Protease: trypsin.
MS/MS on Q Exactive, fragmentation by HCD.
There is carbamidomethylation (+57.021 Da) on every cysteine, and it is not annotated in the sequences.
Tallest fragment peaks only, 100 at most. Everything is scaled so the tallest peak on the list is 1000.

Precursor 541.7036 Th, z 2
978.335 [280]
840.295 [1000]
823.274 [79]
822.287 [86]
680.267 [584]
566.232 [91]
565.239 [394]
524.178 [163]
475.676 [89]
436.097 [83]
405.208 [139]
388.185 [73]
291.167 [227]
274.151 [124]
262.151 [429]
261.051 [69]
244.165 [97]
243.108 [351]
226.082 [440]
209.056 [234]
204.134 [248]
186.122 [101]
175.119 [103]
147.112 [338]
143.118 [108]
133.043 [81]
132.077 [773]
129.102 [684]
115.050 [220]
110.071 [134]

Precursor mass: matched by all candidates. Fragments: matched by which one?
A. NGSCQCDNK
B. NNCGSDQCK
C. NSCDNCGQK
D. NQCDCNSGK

(D)
Matched b and y ion counts: 1 for A, 1 for B, 1 for C and 8 for D.

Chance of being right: 99%
Peak assignments: 129.102 -> y1-18, 133.043 -> Imm-C(cam), 147.112 -> y1, 186.122 -> y2-18, 204.134 -> y2, 226.082 -> b2-17, 243.108 -> b2, 291.167 -> y3, 388.185 -> y4-17, 405.208 -> y4, 436.097 -> internal CDC, 475.676 -> y8-18^2, 565.239 -> y5, 680.267 -> y6, 822.287 -> y7-18, 823.274 -> y7-17, 840.295 -> y7